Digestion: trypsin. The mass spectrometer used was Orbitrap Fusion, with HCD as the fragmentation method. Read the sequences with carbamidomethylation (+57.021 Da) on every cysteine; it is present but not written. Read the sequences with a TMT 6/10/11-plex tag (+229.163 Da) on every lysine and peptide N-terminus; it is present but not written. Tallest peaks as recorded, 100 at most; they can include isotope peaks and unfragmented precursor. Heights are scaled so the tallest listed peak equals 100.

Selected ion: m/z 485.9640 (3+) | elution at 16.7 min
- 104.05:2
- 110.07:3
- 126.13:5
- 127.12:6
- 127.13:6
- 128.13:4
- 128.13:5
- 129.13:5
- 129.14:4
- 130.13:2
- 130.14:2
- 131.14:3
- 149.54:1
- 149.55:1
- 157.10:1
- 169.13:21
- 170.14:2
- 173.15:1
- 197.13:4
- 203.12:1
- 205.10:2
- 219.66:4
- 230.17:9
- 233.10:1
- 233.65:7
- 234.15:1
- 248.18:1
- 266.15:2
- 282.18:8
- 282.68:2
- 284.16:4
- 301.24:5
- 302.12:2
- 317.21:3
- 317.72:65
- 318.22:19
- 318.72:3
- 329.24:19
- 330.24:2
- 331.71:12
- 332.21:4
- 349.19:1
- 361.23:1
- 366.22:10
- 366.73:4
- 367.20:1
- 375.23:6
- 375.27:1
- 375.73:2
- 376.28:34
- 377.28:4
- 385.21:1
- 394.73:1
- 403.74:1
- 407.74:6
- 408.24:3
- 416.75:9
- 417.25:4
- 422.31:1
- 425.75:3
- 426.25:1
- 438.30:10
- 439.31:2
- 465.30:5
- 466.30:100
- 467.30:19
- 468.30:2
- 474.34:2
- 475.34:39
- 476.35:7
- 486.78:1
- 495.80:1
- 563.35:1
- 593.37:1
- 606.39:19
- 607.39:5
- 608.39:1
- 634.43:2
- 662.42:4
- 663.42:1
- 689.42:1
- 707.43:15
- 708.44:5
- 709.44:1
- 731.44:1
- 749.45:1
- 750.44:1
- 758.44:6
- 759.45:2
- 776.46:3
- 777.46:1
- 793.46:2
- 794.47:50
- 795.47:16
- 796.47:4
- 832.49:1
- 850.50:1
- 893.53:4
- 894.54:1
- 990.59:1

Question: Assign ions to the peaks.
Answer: 376.28 y1 +K, 475.34 y2 +V, 606.39 y3 +M, 707.43 y4 +T, 794.47 y5 +S, 893.53 y6 +V, 990.59 y7 +P, 495.80 y7++, 329.24 b1 +V, 466.30 b2 +H, 233.65 b2++, 563.35 b3 +P, 282.18 b3++, 662.42 b4 +V, 331.71 b4++, 749.45 b5 +S, 375.23 b5++, 850.50 b6 +T, 425.75 b6++, 689.42 y4-H2O, 776.46 y5-H2O, 731.44 b5-H2O, 366.22 b5-H2O++, 832.49 b6-H2O, 416.75 b6-H2O++, 301.24 a1, 438.30 a2, 634.43 a4, 169.13 int(PV-CO), 197.13 int(PV), 205.10 int(TM-CO), 233.10 int(TM), 266.15 int(PVS-H2O), 284.16 int(PVS), 385.21 int(PVST), 104.05 M immonium, 110.07 H immonium, 230.17 intact tag, 126.13 tag reporter, 127.12 tag reporter, 127.13 tag reporter, 128.13 tag reporter, 128.13 tag reporter, 129.13 tag reporter, 129.14 tag reporter, 130.13 tag reporter, 130.14 tag reporter, 131.14 tag reporter, 170.14 int(PV-CO) isotope, 234.15 b2++ isotope, 282.68 b3++ isotope, 330.24 b1 isotope, 332.21 b4++ isotope, 366.73 b5-H2O++ isotope, 375.73 b5++ isotope, 377.28 y1 isotope, 417.25 b6-H2O++ isotope, 426.25 b6++ isotope, 439.31 a2 isotope, 467.30 b2 isotope, 468.30 b2 2nd isotope, 476.35 y2 isotope, 607.39 y3 isotope, 608.39 y3 2nd isotope, 663.42 b4 isotope, 708.44 y4 isotope, 709.44 y4 2nd isotope, 777.46 y5-H2O isotope, 795.47 y5 isotope, 796.47 y5 2nd isotope, 894.54 y6 isotope

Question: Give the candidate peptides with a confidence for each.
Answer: {"VHPVSTMVK": 0.99}

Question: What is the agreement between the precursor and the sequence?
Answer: Using the theoretical m/z of 485.9634, one obtains an error of +1.1 ppm.

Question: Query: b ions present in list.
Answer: b1, b2, b3, b4, b5 and b6.

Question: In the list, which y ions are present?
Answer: y1, y2, y3, y4, y5, y6 and y7.